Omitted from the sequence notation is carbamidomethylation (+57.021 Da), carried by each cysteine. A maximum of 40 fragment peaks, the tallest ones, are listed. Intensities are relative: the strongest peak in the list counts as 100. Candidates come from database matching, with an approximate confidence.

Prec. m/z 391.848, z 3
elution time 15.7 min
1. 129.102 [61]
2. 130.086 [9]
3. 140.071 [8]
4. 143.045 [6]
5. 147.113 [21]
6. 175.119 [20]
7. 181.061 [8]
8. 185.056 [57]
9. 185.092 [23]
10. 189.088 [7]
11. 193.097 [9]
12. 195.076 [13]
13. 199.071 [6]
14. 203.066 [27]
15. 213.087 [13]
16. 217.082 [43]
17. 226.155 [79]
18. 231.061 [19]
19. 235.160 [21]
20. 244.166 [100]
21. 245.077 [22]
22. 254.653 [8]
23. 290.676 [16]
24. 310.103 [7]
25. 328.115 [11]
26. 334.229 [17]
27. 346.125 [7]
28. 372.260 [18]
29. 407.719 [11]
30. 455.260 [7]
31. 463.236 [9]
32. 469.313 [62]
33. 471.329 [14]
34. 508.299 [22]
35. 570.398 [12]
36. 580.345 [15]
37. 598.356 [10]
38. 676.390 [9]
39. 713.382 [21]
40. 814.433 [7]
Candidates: {"DDETDEPKPK": "99%"}
PTMs: none
Chemical formula: C48H76N12O22
Calculated monoisotopic mass: 1172.5197 Da
Share of listed intensity explained: 70%
Cleavages seen: 8 of 9
Species: Homo sapiens
Measured neutral mass: 1172.522 Da
Fragment annotation:
129.102  y1-H2O
130.086  y1-NH3
147.113  y1
189.088  int TD-CO
199.071  int TD-H2O
203.066  a2
217.082  int TD
226.155  y2-H2O
231.061  b2
235.160  y4^2
244.166  y2
245.077  int DE
290.676  y5-H2O^2
328.115  int DET-H2O
346.125  int DET
372.260  y3
407.719  y7^2
463.236  y8-H2O^2
469.313  y4
580.345  y5-H2O
598.356  y5
713.382  y6
814.433  y7

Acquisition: Species: Homo sapiens. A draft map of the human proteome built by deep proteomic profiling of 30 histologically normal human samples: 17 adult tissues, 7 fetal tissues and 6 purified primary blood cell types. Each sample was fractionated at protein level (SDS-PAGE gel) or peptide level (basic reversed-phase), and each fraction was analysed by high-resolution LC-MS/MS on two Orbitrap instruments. The proteins had been digested by trypsin. MS2 fragmentation method: HCD.